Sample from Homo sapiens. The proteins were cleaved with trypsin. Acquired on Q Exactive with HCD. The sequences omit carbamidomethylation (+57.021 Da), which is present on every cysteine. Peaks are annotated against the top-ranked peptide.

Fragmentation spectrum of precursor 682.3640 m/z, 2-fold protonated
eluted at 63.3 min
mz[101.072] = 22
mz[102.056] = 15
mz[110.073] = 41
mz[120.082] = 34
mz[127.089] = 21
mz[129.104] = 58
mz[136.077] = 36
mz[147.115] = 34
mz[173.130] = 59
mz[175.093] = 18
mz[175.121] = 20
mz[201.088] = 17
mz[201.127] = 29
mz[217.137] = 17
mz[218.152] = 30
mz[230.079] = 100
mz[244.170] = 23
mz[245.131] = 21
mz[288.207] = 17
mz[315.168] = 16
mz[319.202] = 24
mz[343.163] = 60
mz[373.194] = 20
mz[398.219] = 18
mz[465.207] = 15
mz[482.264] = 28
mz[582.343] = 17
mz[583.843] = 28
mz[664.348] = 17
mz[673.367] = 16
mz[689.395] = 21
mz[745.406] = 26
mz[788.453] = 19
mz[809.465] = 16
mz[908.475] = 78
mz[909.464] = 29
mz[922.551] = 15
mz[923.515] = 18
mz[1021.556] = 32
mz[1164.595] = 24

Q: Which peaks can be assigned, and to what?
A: 230.079 -> b2; 908.475 -> y8; 343.163 -> b3; 129.104 -> y1-H2O; 110.073 -> H immonium; 136.077 -> Y immonium; 147.115 -> y1; 1021.556 -> y9; 745.406 -> y7; 398.219 -> y4; 582.343 -> y6; 315.168 -> a3

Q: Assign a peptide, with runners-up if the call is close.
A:
#1 DNLIYYALGGHK (prob. 0.99)

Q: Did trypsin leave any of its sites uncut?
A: No missed cleavages.